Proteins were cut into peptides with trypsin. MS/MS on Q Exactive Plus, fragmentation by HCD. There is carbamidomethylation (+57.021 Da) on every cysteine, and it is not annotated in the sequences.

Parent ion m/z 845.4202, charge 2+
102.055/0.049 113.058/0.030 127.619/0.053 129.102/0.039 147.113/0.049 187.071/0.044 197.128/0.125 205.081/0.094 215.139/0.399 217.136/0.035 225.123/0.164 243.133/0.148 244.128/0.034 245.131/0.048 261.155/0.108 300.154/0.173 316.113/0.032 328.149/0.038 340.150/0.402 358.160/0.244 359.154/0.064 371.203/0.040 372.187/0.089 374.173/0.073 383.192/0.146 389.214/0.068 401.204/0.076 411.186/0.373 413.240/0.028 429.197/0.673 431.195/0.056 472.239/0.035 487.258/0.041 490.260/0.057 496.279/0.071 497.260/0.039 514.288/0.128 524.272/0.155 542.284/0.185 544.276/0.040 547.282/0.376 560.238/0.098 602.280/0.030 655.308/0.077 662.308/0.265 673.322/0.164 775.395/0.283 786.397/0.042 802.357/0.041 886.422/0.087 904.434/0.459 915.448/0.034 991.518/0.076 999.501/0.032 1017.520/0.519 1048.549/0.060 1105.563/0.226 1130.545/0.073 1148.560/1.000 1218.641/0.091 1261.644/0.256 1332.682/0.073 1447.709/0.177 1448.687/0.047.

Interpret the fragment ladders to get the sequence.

The neutral mass calculated from the precursor m/z 845.4202 and charge 2+ is 1688.826 Da.

From the C-terminus, the y series, with water plus one proton (19.018) as its origin:
y1 147.113: +128.095 = K
y2 261.155: +114.042 = N
y3 389.214: +128.059 = Q
y4 490.260: +101.046 = T
y5 547.282: +57.022 = G
y6 662.308: +115.026 = D
y7 775.395: +113.087 = L/I
y8 904.434: +129.039 = E
y9 1017.520: +113.086 = L/I
y10 1148.560: +131.040 = M
y11 1261.644: +113.084 = L/I
y12 1332.682: +71.038 = A
y13 1447.709: +115.027 = D
Difference between MH+ and the last y ion: 242.12 = perhaps E + L/I, or K + N (order unknown)

b series, read from the N-terminus, starting from a proton (1.007):
b2 243.133: +242.126 = perhaps E + L/I, or K + N (order unknown)
b3 358.160: +115.027 = D
b4 429.197: +71.037 = A
b5 542.284: +113.087 = L/I
b6 673.322: +131.038 = M
b8 915.448: +242.126 = perhaps E + L/I, or K + N (order unknown)

From these steps alone: [242.126]DALMLELDGTQNK. I and L are not distinguished.

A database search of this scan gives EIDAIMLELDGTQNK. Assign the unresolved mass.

EI weighs 242.127, for the gap of 242.126.
Its calculated mass is 1688.829 Da, and the precursor gives 1688.826.

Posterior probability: 0.99
Assignments: 1148.560 = y10 | 429.197 = b4 | 1017.520 = y9 | 904.434 = y8 | 340.150 = b3-H2O | 215.139 = a2 | 547.282 = y5 | 411.186 = b4-H2O | 775.395 = y7 | 662.308 = y6 | 1261.644 = y11 | 358.160 = b3 | 542.284 = b5 | 1447.709 = y13 | 300.154 = internal IDA | 225.123 = b2-H2O | 673.322 = b6 | 524.272 = b5-H2O | 243.133 = b2 | 514.288 = a5 | 261.155 = y2 | 372.187 = y3-NH3 | 886.422 = y8-H2O | 655.308 = b6-H2O | 401.204 = a4 | 374.173 = internal MLE | 1332.682 = y12 | 1130.545 = y10-H2O | 389.214 = y3 | 490.260 = y4 | 431.195 = internal DAIM | 147.113 = y1 | 102.055 = a1 | 245.131 = internal IM | 187.071 = internal DA | 487.258 = internal IMLE | 371.203 = y3-H2O | 129.102 = y1-H2O | 217.136 = internal IM-CO | 915.448 = b8 | 244.128 = y2-NH3 | 999.501 = y9-H2O | 413.240 = internal IDAI
Probable second peptide in the scan: DSVGLLGGPTYDVALGR (2+), giving 359.154 = b4 | 472.239 = b5 | 991.518 = y9 | 1105.563 = y11 | 1218.641 = y12